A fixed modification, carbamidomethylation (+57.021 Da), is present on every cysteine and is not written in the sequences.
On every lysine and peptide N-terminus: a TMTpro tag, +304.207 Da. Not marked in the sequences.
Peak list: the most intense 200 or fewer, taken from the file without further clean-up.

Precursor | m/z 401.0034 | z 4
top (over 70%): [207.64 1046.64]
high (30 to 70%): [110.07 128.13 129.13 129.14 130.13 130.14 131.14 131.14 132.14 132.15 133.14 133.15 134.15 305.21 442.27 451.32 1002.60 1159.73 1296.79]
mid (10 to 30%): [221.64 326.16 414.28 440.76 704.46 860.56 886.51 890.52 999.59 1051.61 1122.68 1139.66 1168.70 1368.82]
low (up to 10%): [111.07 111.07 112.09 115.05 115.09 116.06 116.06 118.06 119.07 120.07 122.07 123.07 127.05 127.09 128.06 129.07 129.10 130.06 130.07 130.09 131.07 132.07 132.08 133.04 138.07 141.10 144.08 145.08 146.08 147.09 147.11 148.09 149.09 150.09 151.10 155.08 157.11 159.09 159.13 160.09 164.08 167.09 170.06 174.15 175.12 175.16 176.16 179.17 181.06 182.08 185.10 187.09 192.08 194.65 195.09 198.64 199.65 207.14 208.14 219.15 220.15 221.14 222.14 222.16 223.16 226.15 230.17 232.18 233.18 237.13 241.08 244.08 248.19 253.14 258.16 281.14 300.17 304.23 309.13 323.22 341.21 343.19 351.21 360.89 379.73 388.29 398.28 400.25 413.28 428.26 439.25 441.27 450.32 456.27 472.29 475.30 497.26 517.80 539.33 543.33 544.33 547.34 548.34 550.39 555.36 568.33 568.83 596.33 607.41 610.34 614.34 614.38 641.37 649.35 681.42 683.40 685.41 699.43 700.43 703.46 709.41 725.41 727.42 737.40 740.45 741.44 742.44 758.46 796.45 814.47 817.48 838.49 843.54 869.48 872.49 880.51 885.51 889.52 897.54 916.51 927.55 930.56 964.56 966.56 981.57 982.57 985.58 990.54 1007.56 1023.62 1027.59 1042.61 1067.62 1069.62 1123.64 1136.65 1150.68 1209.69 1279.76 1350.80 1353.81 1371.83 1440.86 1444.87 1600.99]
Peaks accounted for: 1046.64 -> y6; 442.27 -> b1; 110.07 -> Imm-H; 1159.73 -> y7; 131.14 -> tag reporter; 132.14 -> tag reporter; 130.14 -> tag reporter; 128.13 -> tag reporter; 129.13 -> tag reporter; 133.14 -> tag reporter; 134.15 -> tag reporter; 129.14 -> tag reporter; 130.13 -> tag reporter; 131.14 -> tag reporter; 132.15 -> tag reporter; 133.15 -> tag reporter; 305.21 -> intact tag; 451.32 -> y1; 221.64 -> b1 2+; 704.46 -> y4; 414.28 -> a1; 1122.68 -> a7; 1051.61 -> b6; 440.76 -> b4-NH3 2+; 860.56 -> y5; 159.09 -> Imm-W; 555.36 -> b2; 343.19 -> WR internal; 897.54 -> b4; 1600.99 -> p; 1150.68 -> b7; 456.27 -> LWR internal; 1023.62 -> a6; 607.41 -> y3; 843.54 -> y5-NH3; 155.08 -> PG internal; 222.14 -> b1 2+ M+1; 741.44 -> b3; 550.39 -> y2; 300.17 -> LW internal; 742.44 -> b3 M+1; 517.80 -> b6-NH3 2+; 111.07 -> Imm-H M+1; 112.09 -> Imm-R-NH3; 880.51 -> b4-NH3; 497.26 -> WRPG internal; 351.21 -> b6 3+; 160.09 -> Imm-W M+1; 127.09 -> PG-CO internal
Match: HLWRPGVK (0.99)
Molecular formula: C63[13C]14H123N17[15N]4O15
Theoretical neutral mass: 1599.9859 Da
Backbone bonds with an ion: 7 of 7

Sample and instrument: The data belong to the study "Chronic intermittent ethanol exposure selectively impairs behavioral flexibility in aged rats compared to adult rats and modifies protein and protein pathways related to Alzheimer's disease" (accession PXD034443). Organism of origin: Rattus norvegicus. Sample details: material: hippocampus; time: aged (70 weeks old at start); tmt mix: ethanol gavage and water gavage rats; fraction: 23. The peptides come from proteins digested with trypsin. These spectra were measured on Q Exactive HF.